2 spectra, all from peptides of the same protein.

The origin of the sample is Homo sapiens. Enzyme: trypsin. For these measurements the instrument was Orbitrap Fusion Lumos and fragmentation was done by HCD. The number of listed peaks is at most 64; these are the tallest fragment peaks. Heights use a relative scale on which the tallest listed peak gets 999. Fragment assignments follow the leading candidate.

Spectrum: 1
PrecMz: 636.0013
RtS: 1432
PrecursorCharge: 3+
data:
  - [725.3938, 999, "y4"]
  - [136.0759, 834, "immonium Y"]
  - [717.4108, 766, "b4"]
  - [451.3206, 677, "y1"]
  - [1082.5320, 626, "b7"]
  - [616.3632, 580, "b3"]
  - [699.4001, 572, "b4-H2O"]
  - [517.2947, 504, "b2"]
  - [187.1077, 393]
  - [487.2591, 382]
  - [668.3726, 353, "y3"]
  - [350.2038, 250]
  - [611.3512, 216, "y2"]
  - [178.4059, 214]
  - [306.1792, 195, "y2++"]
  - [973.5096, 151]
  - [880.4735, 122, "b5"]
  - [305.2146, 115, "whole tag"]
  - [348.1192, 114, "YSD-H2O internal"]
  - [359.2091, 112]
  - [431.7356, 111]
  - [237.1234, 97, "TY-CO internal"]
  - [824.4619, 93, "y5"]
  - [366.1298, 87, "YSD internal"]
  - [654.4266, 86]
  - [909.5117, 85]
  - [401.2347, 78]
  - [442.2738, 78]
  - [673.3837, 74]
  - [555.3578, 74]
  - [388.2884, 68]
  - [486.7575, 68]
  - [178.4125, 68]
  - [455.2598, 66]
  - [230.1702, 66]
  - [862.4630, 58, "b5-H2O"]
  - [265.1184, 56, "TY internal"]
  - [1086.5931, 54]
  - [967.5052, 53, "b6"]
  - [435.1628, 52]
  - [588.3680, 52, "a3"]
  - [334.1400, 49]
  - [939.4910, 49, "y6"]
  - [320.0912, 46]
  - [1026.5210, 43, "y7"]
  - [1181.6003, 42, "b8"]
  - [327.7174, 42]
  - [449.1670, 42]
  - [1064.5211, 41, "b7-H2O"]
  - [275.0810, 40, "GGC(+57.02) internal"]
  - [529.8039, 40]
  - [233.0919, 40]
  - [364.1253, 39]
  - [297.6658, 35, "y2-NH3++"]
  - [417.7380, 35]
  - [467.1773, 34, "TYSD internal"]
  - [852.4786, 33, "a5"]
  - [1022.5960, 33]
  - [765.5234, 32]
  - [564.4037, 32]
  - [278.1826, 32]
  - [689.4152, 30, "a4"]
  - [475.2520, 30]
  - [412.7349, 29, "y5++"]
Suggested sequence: (+304.21)-PDVTYSDVGGC(+57.02)K(+304.21) - firm, 99%

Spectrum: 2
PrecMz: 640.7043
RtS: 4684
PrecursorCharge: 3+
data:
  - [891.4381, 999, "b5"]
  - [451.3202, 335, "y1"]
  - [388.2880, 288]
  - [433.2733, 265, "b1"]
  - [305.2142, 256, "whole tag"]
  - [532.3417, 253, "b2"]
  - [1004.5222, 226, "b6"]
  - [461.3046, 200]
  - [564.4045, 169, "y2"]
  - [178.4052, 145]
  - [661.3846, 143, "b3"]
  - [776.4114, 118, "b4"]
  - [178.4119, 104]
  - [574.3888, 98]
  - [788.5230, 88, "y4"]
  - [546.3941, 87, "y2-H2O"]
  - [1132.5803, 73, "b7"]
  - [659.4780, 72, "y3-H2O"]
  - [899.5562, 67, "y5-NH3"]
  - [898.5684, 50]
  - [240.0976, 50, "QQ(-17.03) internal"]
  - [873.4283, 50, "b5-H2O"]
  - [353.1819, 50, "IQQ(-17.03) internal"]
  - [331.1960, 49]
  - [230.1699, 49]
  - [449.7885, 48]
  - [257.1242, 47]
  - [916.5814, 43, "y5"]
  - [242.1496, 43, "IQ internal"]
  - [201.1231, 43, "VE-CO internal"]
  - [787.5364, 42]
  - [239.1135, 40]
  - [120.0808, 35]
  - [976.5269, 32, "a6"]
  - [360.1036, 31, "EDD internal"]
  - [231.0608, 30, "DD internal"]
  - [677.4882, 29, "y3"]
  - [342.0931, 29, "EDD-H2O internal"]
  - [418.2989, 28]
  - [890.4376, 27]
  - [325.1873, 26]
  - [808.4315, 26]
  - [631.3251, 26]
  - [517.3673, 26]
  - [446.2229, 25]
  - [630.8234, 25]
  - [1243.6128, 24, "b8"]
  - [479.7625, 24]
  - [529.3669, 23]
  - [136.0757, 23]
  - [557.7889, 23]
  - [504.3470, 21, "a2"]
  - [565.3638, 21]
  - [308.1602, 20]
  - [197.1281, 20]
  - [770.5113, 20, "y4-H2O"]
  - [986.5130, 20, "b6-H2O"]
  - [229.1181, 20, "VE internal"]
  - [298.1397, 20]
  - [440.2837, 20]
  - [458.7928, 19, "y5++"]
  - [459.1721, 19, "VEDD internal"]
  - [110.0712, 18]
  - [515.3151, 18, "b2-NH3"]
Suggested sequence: (+304.21)-QVEDDIQQ(-17.03)LLK(+304.21) - good, 85%

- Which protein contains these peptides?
  26S proteasome regulatory subunit 7 (PSMC2, P35998).

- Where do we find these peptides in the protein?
  QVEDDIQQLLK (47-57), PDVTYSDVGGCK (170-181).

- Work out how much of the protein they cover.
  The peptides cover 23 of the 433 residues, i.e. 5%.